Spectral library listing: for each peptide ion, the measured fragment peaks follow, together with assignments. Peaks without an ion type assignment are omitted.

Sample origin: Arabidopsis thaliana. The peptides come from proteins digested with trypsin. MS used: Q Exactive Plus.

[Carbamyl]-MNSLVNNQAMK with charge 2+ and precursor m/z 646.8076
129.102;531 y1-H2O
147.058;135 a1
147.112;184 y1
175.054;675 b1
278.154;103 y2
289.096;352 b2
315.165;97 internal NSL
349.190;123 y3
358.117;895 b3-H2O
376.128;469 b3
428.191;191 internal NNQA
471.203;307 b4-H2O
591.292;184 y5
705.334;897 y6
787.378;124 y7-NH3
804.401;999 y7
1101.537;108 y10-NH3
Certainty: probable